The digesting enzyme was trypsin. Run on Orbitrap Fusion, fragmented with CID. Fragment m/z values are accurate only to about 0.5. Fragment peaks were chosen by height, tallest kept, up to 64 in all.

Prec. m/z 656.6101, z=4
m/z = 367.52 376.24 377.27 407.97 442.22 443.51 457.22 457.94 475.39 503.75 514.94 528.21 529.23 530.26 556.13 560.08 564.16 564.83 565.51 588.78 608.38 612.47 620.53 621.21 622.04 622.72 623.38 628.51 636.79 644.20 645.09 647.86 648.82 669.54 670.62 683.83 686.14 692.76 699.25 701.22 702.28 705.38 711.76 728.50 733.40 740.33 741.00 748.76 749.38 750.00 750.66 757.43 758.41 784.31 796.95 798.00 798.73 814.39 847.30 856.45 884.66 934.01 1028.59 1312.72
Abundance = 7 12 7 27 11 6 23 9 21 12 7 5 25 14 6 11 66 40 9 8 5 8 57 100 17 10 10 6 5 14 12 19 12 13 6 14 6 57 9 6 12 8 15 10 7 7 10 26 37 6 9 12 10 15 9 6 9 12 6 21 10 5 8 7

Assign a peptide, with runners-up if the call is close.
(tmt)-DDAVALVDVIAPPDFVLDSPIGR, 99%

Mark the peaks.
y(4) at 442.22; y(5) at 529.23; y(11)(2+) at 608.38; y(6) at 644.20; y(13)(2+) at 692.76; b(5) at 701.22; y(14)(2+) at 749.38; y(7) at 757.43; y(15)(2+) at 798.73; b(6) at 814.39; y(8) at 856.45; b(15)(2+) at 884.66; b(16)(2+) at 934.01; b(8) at 1028.59; y(12) at 1312.72

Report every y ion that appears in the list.
y4, y5, y6, y7, y8, y11, y12, y13, y14 and y15.

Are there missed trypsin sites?
No missed cleavages.

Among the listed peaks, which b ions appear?
b5, b6, b8, b15 and b16.

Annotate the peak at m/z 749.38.
The peak at m/z 749.38 is the ion y(14)(2+), which here means the last 14 residues (IAPPDFVLDSPIGR), charge 2+.